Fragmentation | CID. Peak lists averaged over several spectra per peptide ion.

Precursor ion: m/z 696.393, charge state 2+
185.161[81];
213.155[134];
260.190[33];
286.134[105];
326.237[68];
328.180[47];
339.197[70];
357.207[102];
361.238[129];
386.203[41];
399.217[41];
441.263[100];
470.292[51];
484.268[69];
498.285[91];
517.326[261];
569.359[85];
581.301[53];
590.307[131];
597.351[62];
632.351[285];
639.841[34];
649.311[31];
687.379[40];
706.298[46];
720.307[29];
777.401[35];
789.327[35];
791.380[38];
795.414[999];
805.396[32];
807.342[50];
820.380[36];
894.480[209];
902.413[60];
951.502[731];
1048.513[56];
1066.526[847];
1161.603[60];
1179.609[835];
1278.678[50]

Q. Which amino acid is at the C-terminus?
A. Residue: lysine (K).

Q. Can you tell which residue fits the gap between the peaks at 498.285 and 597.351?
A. For a gap of 99.066, the match is valine (V), with residue mass 99.068.

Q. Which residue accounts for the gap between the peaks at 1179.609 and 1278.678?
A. The residue mass of valine (V) is 99.068, which matches the gap of 99.069.

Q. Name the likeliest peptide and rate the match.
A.
1. LVLDGVYDGVTLK (firm, 99%)

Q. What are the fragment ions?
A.
185.16,a2+
213.16,b2+
260.19,y2+
286.13,internal LDG
326.24,b3+
328.18,internal VLD
361.24,y3+
441.26,b4+
470.29,a5+
498.29,b5+
517.33,y5+
569.36,a6+
581.30,y11-H2O++
590.31,y11++
597.35,b6+
632.35,y6+
639.84,y12++
687.38,prec-H2O++
777.40,y7-H2O+
795.41,y7+
894.48,y8+
951.50,y9+
1048.51,y10-H2O+
1066.53,y10+
1161.60,y11-H2O+
1179.61,y11+
1278.68,y12+